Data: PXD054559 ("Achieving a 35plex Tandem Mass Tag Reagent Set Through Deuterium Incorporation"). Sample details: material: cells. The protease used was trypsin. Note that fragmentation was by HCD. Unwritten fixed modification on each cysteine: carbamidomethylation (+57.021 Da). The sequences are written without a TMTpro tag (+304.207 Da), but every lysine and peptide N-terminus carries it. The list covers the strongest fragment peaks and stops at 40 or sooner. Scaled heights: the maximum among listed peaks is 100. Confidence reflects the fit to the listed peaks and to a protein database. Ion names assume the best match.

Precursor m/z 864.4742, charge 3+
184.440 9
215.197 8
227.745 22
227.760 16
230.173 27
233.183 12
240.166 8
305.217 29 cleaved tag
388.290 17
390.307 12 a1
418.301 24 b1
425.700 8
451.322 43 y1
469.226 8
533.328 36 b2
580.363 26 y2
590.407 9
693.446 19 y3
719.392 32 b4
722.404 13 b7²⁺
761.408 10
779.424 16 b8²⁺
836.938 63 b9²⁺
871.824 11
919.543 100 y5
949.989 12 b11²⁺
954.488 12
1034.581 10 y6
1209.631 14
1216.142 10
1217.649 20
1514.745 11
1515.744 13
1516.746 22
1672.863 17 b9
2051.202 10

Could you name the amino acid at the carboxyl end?
It is lysine (K).

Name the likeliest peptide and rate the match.
1) LDADKYENDPELEK (confidence 0.99)

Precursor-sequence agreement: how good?
Computed m/z 864.4722, giving +2.3 ppm error.

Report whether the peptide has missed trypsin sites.
1; cleavage was missed after K5.

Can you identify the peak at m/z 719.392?
The peak at m/z 719.392 belongs to b4, i.e. the first 4 residues (LDAD), charge 1+.